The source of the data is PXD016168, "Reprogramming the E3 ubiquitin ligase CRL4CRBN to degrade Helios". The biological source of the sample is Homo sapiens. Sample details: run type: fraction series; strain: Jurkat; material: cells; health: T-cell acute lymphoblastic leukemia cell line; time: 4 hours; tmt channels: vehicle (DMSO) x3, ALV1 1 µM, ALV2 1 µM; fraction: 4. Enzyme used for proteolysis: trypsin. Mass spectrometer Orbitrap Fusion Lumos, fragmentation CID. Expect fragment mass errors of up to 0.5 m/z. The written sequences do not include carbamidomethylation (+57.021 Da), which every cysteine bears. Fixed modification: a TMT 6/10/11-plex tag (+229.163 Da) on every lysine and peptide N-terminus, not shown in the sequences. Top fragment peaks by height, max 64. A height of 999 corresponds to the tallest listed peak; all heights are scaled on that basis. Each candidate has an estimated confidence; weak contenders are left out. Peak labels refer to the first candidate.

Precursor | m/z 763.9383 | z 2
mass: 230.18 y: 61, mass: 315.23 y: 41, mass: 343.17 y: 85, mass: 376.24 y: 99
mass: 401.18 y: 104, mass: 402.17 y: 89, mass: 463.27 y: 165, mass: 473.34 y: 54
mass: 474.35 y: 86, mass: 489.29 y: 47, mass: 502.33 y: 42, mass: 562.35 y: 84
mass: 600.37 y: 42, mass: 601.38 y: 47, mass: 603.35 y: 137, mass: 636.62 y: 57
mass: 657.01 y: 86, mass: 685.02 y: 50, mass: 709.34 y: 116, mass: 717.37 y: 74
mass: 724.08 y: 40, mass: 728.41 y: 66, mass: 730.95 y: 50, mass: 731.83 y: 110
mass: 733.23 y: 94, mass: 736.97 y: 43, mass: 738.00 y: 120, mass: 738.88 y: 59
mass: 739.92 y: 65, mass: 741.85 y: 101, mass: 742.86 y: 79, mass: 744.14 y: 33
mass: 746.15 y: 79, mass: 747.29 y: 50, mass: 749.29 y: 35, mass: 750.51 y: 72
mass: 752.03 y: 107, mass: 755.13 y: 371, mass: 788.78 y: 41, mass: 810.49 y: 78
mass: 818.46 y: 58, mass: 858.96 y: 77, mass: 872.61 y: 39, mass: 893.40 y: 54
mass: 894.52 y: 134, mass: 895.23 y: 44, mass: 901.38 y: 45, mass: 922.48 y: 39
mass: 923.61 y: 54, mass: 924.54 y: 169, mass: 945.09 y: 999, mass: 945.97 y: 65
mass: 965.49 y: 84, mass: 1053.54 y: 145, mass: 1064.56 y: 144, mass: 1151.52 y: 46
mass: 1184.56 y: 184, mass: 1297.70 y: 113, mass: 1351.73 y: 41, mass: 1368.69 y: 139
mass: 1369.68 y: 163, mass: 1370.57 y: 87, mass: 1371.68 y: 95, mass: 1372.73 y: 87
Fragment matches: [(376.24, "y1"), (463.27, "y2"), (562.35, "y3"), (709.34, "y4"), (810.49, "y5"), (924.54, "y6"), (1053.54, "y7"), (1184.56, "y8"), (343.17, "b1"), (474.35, "b2"), (603.35, "b3"), (717.37, "b4"), (818.46, "b5"), (965.49, "b6"), (1064.56, "b7"), (1151.52, "b8"), (315.23, "a1"), (755.13, "precursor-H2O 2+")]
Suggested sequence: LMENTFVSK
Match confidence: almost certain
Close rivals: none in contention
Mods: only the fixed ones
Precursor error: +2.7 ppm
Intensity explained: 34%
Bonds covered: 8 of 8
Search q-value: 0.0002
Protein's organism: Homo sapiens
Order taken from the database: none